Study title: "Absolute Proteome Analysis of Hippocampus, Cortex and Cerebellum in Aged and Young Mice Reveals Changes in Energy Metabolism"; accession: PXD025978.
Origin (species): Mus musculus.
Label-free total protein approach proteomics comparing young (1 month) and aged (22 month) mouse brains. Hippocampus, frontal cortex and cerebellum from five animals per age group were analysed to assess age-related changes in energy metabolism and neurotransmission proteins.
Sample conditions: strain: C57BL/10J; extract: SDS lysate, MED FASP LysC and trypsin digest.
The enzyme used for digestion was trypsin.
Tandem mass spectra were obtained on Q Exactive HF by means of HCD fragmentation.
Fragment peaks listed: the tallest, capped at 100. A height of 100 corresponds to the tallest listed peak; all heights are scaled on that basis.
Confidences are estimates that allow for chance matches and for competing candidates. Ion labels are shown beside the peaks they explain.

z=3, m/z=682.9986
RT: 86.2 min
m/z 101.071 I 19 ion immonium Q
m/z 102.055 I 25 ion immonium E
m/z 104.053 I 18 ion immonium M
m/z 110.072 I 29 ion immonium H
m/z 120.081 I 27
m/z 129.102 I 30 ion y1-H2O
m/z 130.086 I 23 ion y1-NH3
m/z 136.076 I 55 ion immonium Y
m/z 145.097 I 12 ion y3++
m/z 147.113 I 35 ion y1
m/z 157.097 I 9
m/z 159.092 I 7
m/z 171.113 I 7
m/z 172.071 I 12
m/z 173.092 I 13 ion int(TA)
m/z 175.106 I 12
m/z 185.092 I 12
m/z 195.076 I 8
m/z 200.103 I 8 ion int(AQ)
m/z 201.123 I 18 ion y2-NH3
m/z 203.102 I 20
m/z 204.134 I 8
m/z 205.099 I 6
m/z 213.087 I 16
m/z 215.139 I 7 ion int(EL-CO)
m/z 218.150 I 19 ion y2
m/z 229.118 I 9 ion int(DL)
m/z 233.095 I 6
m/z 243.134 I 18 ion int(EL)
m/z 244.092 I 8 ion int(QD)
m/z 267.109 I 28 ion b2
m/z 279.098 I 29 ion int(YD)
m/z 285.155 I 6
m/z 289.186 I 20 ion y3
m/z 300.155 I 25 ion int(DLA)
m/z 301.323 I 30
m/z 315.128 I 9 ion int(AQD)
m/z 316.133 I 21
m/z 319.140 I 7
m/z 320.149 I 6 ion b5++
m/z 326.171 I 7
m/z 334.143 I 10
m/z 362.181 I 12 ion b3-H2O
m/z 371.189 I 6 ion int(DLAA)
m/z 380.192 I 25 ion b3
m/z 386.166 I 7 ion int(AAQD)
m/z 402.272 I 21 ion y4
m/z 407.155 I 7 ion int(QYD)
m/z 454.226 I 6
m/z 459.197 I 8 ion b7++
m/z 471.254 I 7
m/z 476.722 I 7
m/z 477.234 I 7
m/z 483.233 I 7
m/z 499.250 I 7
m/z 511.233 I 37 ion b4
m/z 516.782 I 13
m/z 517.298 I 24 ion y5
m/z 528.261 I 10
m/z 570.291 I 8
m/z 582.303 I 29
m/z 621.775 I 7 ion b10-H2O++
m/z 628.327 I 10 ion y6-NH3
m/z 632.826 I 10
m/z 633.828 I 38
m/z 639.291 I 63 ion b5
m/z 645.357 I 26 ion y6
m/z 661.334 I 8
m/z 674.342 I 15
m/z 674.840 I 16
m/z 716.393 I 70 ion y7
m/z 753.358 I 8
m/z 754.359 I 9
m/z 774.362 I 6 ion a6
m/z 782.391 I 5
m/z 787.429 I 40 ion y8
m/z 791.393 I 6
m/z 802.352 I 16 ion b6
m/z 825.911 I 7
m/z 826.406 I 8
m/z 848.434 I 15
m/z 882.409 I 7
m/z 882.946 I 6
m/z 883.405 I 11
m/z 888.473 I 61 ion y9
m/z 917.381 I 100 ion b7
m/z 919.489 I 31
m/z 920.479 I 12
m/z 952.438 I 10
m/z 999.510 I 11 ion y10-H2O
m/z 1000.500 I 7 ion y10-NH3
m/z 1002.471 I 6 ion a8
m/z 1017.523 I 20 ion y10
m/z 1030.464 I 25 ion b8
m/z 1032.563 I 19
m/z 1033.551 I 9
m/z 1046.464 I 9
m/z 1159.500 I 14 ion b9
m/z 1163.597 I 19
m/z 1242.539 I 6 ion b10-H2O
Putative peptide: HELMQYDLETAAQDLAAK - near certain
Modifications: none
Chemical formula: C88H139N23O31S
Monoisotopic mass: 2045.9728 Da
Precursor mass error: +0.6 ppm
Intensity explained: 64%
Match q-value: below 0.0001